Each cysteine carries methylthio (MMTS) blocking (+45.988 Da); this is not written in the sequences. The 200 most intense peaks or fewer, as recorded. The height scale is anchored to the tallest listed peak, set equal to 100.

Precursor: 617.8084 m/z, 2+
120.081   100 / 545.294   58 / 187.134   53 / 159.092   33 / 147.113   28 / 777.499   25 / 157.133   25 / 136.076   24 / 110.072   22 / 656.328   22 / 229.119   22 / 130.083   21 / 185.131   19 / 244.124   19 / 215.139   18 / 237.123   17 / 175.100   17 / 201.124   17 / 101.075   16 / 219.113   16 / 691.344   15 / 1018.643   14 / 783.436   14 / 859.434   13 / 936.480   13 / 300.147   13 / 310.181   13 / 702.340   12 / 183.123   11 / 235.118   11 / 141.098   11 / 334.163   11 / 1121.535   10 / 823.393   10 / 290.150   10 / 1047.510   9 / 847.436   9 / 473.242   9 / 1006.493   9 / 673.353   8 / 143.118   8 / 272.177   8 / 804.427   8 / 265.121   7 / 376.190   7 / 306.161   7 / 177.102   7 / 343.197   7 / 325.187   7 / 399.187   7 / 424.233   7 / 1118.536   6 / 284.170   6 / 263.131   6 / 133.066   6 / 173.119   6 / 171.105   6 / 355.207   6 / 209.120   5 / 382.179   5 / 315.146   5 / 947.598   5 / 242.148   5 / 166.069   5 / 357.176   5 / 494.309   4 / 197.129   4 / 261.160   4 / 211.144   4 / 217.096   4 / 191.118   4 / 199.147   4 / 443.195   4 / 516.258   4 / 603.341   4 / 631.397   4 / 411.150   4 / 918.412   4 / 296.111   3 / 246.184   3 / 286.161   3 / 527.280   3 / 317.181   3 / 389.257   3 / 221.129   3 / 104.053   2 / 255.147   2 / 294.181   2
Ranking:
1) LDFWQPDSVK | 99%
PTMs: none
Elemental formula: C58H83N13O17
Calculated mass: 1233.6030 Da
Precursor error: -0.6 ppm
Matched intensity: 33%
Backbone bonds with an ion: 7 of 9
From protein: Carboxypeptidase B (CPB1, E1BW20)
Position in protein: 50-59
Organism: Gallus gallus
Order taken from the database: P6-S8
Annotation:
- y1, 147.113
- y2, 246.184
- y5, 545.294
- y6, 673.353
- y7, 859.434
- y8, 1006.493
- y9, 1121.535
- b2, 229.119
- b3, 376.190
- y5-H2O, 527.280
- y6-NH3, 656.328
- a2, 201.124
- int(PDSV), 399.187
- imm. F, 120.081
- imm. W, 159.092

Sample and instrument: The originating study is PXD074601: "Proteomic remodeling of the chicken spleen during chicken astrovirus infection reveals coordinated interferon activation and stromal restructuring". The analysed material came from Gallus gallus. Sample conditions: strain: specific-pathogen-free White Leghorn; material: spleen; time: 4 days post-infection. Proteolysis: trypsin. Instrument | Q Exactive.